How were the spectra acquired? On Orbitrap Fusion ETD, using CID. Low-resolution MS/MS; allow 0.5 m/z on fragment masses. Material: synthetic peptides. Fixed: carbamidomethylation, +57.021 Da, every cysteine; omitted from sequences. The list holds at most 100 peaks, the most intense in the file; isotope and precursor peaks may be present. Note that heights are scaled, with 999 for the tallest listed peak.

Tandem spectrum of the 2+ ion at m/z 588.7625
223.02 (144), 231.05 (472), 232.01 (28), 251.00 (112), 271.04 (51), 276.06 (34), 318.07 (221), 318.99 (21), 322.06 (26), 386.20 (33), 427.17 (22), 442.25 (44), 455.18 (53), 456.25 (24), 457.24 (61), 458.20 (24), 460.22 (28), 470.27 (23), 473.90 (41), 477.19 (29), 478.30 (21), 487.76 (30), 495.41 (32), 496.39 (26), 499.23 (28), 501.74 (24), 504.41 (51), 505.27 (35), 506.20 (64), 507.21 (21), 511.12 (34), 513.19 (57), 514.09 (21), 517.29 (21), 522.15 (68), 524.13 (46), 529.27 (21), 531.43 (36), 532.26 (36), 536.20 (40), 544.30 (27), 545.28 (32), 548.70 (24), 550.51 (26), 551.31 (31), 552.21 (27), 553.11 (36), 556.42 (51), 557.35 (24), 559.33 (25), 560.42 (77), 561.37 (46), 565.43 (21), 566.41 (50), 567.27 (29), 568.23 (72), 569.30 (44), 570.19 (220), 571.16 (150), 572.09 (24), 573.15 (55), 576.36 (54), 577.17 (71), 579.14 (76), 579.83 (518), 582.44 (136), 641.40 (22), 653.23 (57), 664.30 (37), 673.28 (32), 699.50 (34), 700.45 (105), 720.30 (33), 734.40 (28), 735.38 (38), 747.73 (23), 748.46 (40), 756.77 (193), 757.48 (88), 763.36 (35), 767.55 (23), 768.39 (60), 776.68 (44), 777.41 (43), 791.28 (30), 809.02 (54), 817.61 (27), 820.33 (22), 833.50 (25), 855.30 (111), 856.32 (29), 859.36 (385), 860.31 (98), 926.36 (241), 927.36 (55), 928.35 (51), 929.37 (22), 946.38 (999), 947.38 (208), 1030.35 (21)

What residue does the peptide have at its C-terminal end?
It is aspartate (D).

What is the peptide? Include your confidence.
  KQEAESWSPD 99%

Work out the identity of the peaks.
946.38	b8
579.83	precursor-H2O++
231.05	y2
859.36	b7
318.07	y3
947.38	b8 iso1
860.31	b7 iso1
568.23	b5-H2O
457.24	b4
573.15	y5-H2O
386.20	b3
720.30	y6
673.28	b6
791.28	y7
458.20	b4 iso1
1030.35	y9-H2O

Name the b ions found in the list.
b3, b4, b6, b7 and b8.

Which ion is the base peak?
The ion at m/z 946.38 is b8, corresponding to the first 8 residues (KQEAESWS), charge 1+.